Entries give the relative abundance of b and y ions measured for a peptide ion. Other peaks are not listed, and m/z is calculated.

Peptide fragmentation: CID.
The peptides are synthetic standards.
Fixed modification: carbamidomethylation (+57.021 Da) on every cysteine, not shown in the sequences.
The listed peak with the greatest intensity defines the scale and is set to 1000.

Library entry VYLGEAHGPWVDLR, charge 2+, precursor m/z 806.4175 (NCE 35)
263.139 (int. 31) (b2)
288.203 (int. 724) (y2)
376.223 (int. 16) (b3)
385.695 (int. 2) (b7^2)
403.230 (int. 88) (y3)
414.206 (int. 1) (b8^2)
433.245 (int. 9) (b4)
490.259 (int. 46) (y8^2)
502.298 (int. 24) (y4)
525.778 (int. 25) (y9^2)
562.287 (int. 33) (b5)
590.299 (int. 36) (y10^2)
605.306 (int. 37) (b11^2)
618.810 (int. 188) (y11^2)
633.324 (int. 77) (b6)
662.820 (int. 10) (b12^2)
675.352 (int. 532) (y12^2)
688.378 (int. 17) (y5)
719.362 (int. 7) (b13^2)
756.883 (int. 154) (y13^2)
770.383 (int. 488) (b7)
785.430 (int. 289) (y6)
827.405 (int. 176) (b8)
842.452 (int. 929) (y7)
924.457 (int. 8) (b9)
979.511 (int. 581) (y8)
1050.548 (int. 291) (y9)
1110.537 (int. 44) (b10)
1179.591 (int. 43) (y10)
1209.605 (int. 122) (b11)
1236.612 (int. 145) (y11)
1324.632 (int. 1000) (b12)
1349.696 (int. 46) (y12)
1437.716 (int. 61) (b13)
1512.759 (int. 1) (y13)

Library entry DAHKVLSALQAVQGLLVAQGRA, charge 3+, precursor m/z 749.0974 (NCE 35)
216.122 (int. 1) (y4^2)
246.156 (int. 18) (y2)
276.150 (int. 3) (b5^2)
301.174 (int. 6) (y6^2)
303.178 (int. 90) (y3)
324.130 (int. 13) (b3)
332.692 (int. 5) (b6^2)
376.208 (int. 5) (b7^2)
411.727 (int. 8) (b8^2)
414.259 (int. 34) (y8^2)
431.236 (int. 233) (y4)
452.225 (int. 15) (b4)
468.269 (int. 23) (b9^2)
502.273 (int. 379) (y5)
506.799 (int. 23) (y10^2)
532.298 (int. 29) (b10^2)
551.294 (int. 38) (b5)
556.333 (int. 30) (y11^2)
567.817 (int. 132) (b11^2)
591.851 (int. 28) (y12^2)
601.342 (int. 308) (y6)
617.351 (int. 285) (b12^2)
655.881 (int. 54) (y13^2)
664.378 (int. 80) (b6)
681.380 (int. 496) (b13^2)
709.891 (int. 318) (b14^2)
712.423 (int. 99) (y14^2)
714.426 (int. 283) (y7)
747.941 (int. 1) (y15^2)
751.410 (int. 9) (b7)
766.433 (int. 350) (b15^2)
791.457 (int. 30) (y16^2)
822.975 (int. 768) (b16^2)
827.510 (int. 81) (y8)
872.509 (int. 1000) (b17^2)
884.531 (int. 234) (y9)
897.533 (int. 39) (y18^2)
908.028 (int. 806) (b18^2)
935.531 (int. 51) (b9)
961.581 (int. 23) (y19^2)
972.057 (int. 605) (b19^2)
1000.568 (int. 172) (b20^2)
1012.590 (int. 159) (y10)
1063.589 (int. 25) (b10)
1065.629 (int. 14) (y21^2)
1078.619 (int. 16) (b21^2)
1111.658 (int. 28) (y11)
1134.627 (int. 22) (b11)
1182.695 (int. 15) (y12)
1233.695 (int. 29) (b12)
1310.754 (int. 8) (y13)
1361.754 (int. 5) (b13)
1418.775 (int. 4) (b14)
1423.838 (int. 1) (y14)
1494.875 (int. 1) (y15)
1531.859 (int. 1) (b15)
1581.907 (int. 1) (y16)
1744.012 (int. 1) (b17)

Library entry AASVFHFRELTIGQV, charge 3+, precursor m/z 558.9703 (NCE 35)
230.114 (int. 2) (b3)
246.145 (int. 4) (y2)
303.166 (int. 14) (y3)
307.158 (int. 1) (b6^2)
329.182 (int. 2) (b4)
380.692 (int. 1) (b7^2)
416.250 (int. 10) (y4)
458.267 (int. 4) (y8^2)
458.743 (int. 7) (b8^2)
476.250 (int. 4) (b5)
517.298 (int. 11) (y5)
523.264 (int. 6) (b9^2)
579.806 (int. 22) (b10^2)
600.330 (int. 2) (y10^2)
613.309 (int. 1) (b6)
630.330 (int. 48) (b11^2)
630.382 (int. 48) (y6)
673.864 (int. 15) (y11^2)
686.872 (int. 190) (b12^2)
715.383 (int. 101) (b13^2)
760.378 (int. 1) (b7)
766.915 (int. 93) (y13^2)
779.412 (int. 1000) (b14^2)
915.526 (int. 1) (y8)
916.479 (int. 1) (b8)
1045.521 (int. 1) (b9)
1062.594 (int. 1) (y9)
1158.605 (int. 1) (b10)
1259.653 (int. 1) (b11)

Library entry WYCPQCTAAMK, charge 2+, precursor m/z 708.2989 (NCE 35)
261.141 (int. 11) (y5^2)
278.153 (int. 26) (y2)
341.157 (int. 2) (y6^2)
349.190 (int. 37) (y3)
350.150 (int. 166) (b2)
405.186 (int. 7) (y7^2)
420.228 (int. 26) (y4)
453.712 (int. 10) (y8^2)
510.181 (int. 466) (b3)
521.275 (int. 21) (y5)
533.728 (int. 656) (y9^2)
607.233 (int. 7) (b4)
615.259 (int. 52) (y10^2)
681.306 (int. 40) (y6)
735.292 (int. 10) (b5)
809.364 (int. 15) (y7)
895.323 (int. 14) (b6)
906.417 (int. 1000) (y8)
996.370 (int. 7) (b7)
1066.448 (int. 686) (y9)
1067.407 (int. 314) (b8)
1138.444 (int. 29) (b9)
1229.511 (int. 14) (y10)
1269.485 (int. 38) (b10)

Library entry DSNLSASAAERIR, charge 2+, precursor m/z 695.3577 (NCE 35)
203.066 (int. 1) (b2)
288.203 (int. 18) (y2)
317.109 (int. 15) (b3)
358.214 (int. 5) (y6^2)
401.730 (int. 5) (y7^2)
430.193 (int. 12) (b4)
437.249 (int. 15) (y8^2)
444.304 (int. 61) (y3)
517.225 (int. 8) (b5)
573.347 (int. 9) (y4)
588.262 (int. 5) (b6)
594.328 (int. 30) (y11^2)
608.302 (int. 2) (b12^2)
637.844 (int. 1000) (y12^2)
644.384 (int. 14) (y5)
675.294 (int. 4) (b7)
715.421 (int. 14) (y6)
746.332 (int. 3) (b8)
802.453 (int. 25) (y7)
817.369 (int. 4) (b9)
873.490 (int. 18) (y8)
946.411 (int. 6) (b10)
960.522 (int. 30) (y9)
1073.606 (int. 5) (y10)
1102.512 (int. 24) (b11)
1187.649 (int. 16) (y11)
1215.596 (int. 33) (b12)

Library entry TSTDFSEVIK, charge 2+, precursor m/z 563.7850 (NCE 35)
189.087 (int. 181) (b2)
260.197 (int. 65) (y2)
288.174 (int. 7) (y5^2)
290.135 (int. 13) (b3)
359.265 (int. 42) (y3)
361.708 (int. 10) (y6^2)
405.162 (int. 104) (b4)
419.221 (int. 16) (y7^2)
469.745 (int. 254) (y8^2)
488.308 (int. 81) (y4)
513.261 (int. 39) (y9^2)
552.230 (int. 78) (b5)
575.340 (int. 242) (y5)
639.262 (int. 19) (b6)
722.408 (int. 320) (y6)
768.305 (int. 18) (b7)
837.435 (int. 344) (y7)
867.373 (int. 49) (b8)
938.483 (int. 1000) (y8)
980.457 (int. 128) (b9)
1025.515 (int. 41) (y9)

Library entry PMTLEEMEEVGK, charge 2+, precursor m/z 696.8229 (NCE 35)
204.134 (int. 41) (y2)
229.101 (int. 107) (b2)
303.203 (int. 87) (y3)
330.148 (int. 141) (b3)
411.189 (int. 8) (y7^2)
432.245 (int. 117) (y4)
443.232 (int. 84) (b4)
475.710 (int. 3) (y8^2)
532.252 (int. 14) (y9^2)
561.288 (int. 133) (y5)
572.275 (int. 131) (b5)
582.776 (int. 28) (y10^2)
648.297 (int. 51) (y11^2)
692.328 (int. 20) (y6)
701.317 (int. 15) (b6)
821.371 (int. 354) (y7)
832.358 (int. 60) (b7)
950.414 (int. 503) (y8)
961.401 (int. 110) (b8)
1063.498 (int. 320) (y9)
1090.443 (int. 114) (b9)
1164.545 (int. 1000) (y10)
1189.512 (int. 197) (b10)
1246.533 (int. 80) (b11)
1295.586 (int. 112) (y11)

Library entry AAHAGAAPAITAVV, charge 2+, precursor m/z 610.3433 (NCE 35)
217.155 (int. 17) (y2)
288.192 (int. 3) (y3)
324.167 (int. 1) (b8^2)
351.178 (int. 1) (b4)
359.685 (int. 1) (b9^2)
389.239 (int. 12) (y4)
408.199 (int. 2) (b5)
416.227 (int. 4) (b10^2)
466.751 (int. 19) (b11^2)
479.236 (int. 11) (b6)
502.270 (int. 279) (b12^2)
502.324 (int. 279) (y5)
539.306 (int. 8) (y12^2)
550.273 (int. 21) (b7)
551.804 (int. 1000) (b13^2)
574.825 (int. 3) (y13^2)
647.326 (int. 1) (b8)
670.413 (int. 13) (y7)
718.363 (int. 5) (b9)
741.451 (int. 3) (y8)
831.447 (int. 38) (b10)
869.509 (int. 1) (y10)
932.495 (int. 13) (b11)
940.546 (int. 1) (y11)
1003.532 (int. 70) (b12)
1102.600 (int. 2) (b13)

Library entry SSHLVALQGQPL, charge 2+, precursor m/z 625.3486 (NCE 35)
229.155 (int. 455) (y2)
298.164 (int. 1) (b6^2)
312.130 (int. 6) (b3)
354.706 (int. 2) (b7^2)
357.213 (int. 6) (y3)
414.235 (int. 29) (y4)
418.735 (int. 5) (b8^2)
425.214 (int. 19) (b4)
447.246 (int. 4) (b9^2)
511.275 (int. 95) (b10^2)
524.283 (int. 154) (b5)
538.317 (int. 1) (y10^2)
542.293 (int. 107) (y5)
559.801 (int. 65) (b11^2)
581.833 (int. 8) (y11^2)
595.320 (int. 84) (b6)
655.377 (int. 58) (y6)
708.404 (int. 143) (b7)
726.414 (int. 111) (y7)
825.483 (int. 17) (y8)
836.462 (int. 151) (b8)
893.484 (int. 24) (b9)
938.567 (int. 8) (y9)
1021.543 (int. 1000) (b10)
1118.595 (int. 3) (b11)

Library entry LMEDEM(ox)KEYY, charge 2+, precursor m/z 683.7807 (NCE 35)
245.132 (int. 82) (b2)
345.145 (int. 326) (y2)
374.174 (int. 62) (b3)
375.162 (int. 7) (y5^2)
439.684 (int. 9) (y6^2)
447.191 (int. 17) (b7^2)
474.187 (int. 11) (y3)
489.201 (int. 68) (b4)
497.197 (int. 3) (y7^2)
561.718 (int. 153) (y8^2)
593.244 (int. 1000) (b9^2)
602.282 (int. 106) (y4)
618.244 (int. 63) (b5)
627.239 (int. 71) (y9^2)
749.317 (int. 96) (y5)
765.279 (int. 99) (b6)
878.360 (int. 97) (y6)
893.374 (int. 105) (b7)
993.387 (int. 186) (y7)
1022.417 (int. 993) (b8)
1122.430 (int. 426) (y8)
1185.480 (int. 643) (b9)
1253.470 (int. 21) (y9)

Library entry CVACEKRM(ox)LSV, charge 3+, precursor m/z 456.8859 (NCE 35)
205.118 (int. 11) (y2)
260.106 (int. 53) (b2)
311.173 (int. 1) (y5^2)
318.202 (int. 1) (y3)
331.143 (int. 13) (b3)
375.221 (int. 55) (y6^2)
439.742 (int. 23) (y7^2)
452.710 (int. 1) (b7^2)
465.238 (int. 3) (y4)
491.174 (int. 2) (b4)
519.757 (int. 46) (y8^2)
526.228 (int. 2) (b8^2)
555.276 (int. 1000) (y9^2)
582.770 (int. 15) (b9^2)
604.810 (int. 90) (y10^2)
620.217 (int. 9) (b5)
621.339 (int. 8) (y5)
626.286 (int. 34) (b10^2)
748.312 (int. 1) (b6)
749.434 (int. 4) (y6)
878.476 (int. 1) (y7)
904.413 (int. 1) (b7)

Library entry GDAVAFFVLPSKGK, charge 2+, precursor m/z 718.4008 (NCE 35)
204.134 (int. 11) (y2)
244.093 (int. 102) (b3)
332.229 (int. 33) (y3)
343.161 (int. 68) (b4)
414.198 (int. 91) (b5)
419.261 (int. 46) (y4)
438.271 (int. 25) (y8^2)
511.805 (int. 45) (y9^2)
516.314 (int. 1000) (y5)
547.324 (int. 185) (y10^2)
561.267 (int. 111) (b6)
596.858 (int. 122) (y11^2)
629.398 (int. 586) (y6)
632.377 (int. 402) (y12^2)
645.348 (int. 7) (b13^2)
708.335 (int. 140) (b7)
728.466 (int. 375) (y7)
807.404 (int. 184) (b8)
875.535 (int. 869) (y8)
920.488 (int. 237) (b9)
1017.540 (int. 17) (b10)
1022.603 (int. 713) (y9)
1093.641 (int. 572) (y10)
1104.572 (int. 8) (b11)
1192.709 (int. 21) (y11)
1232.667 (int. 16) (b12)
1263.746 (int. 2) (y12)
1289.689 (int. 28) (b13)

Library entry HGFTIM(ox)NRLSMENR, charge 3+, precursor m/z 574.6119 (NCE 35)
175.119 (int. 45) (y1)
195.088 (int. 95) (b2)
209.606 (int. 3) (y3^2)
222.106 (int. 1) (b4^2)
275.126 (int. 2) (y4^2)
289.162 (int. 117) (y2)
342.156 (int. 66) (b3)
352.165 (int. 5) (b6^2)
375.184 (int. 20) (y6^2)
409.187 (int. 31) (b7^2)
418.204 (int. 28) (y3)
443.204 (int. 60) (b4)
453.235 (int. 42) (y7^2)
487.237 (int. 35) (b8^2)
510.256 (int. 98) (y8^2)
549.245 (int. 42) (y4)
556.288 (int. 583) (b5)
583.774 (int. 30) (y9^2)
587.295 (int. 12) (b10^2)
636.277 (int. 7) (y5)
640.316 (int. 78) (y10^2)
690.840 (int. 266) (y11^2)
703.323 (int. 38) (b6)
717.337 (int. 207) (b12^2)
749.361 (int. 12) (y6)
764.374 (int. 576) (y12^2)
774.358 (int. 32) (b13^2)
792.885 (int. 1000) (y13^2)
817.366 (int. 4) (b7)
905.462 (int. 31) (y7)
973.467 (int. 21) (b8)
1019.505 (int. 38) (y8)
1279.625 (int. 1) (y10)

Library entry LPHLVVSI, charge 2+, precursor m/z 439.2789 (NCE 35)
132.102 (int. 127) (y1)
211.144 (int. 18) (b2)
219.134 (int. 713) (y2)
231.147 (int. 1) (b4^2)
280.681 (int. 1) (b5^2)
318.202 (int. 211) (y3)
330.216 (int. 22) (b6^2)
348.203 (int. 23) (b3)
373.732 (int. 126) (b7^2)
417.271 (int. 46) (y4)
461.287 (int. 55) (b4)
530.355 (int. 19) (y5)
560.355 (int. 394) (b5)
659.424 (int. 1000) (b6)
667.414 (int. 15) (y6)
746.456 (int. 550) (b7)
764.466 (int. 42) (y7)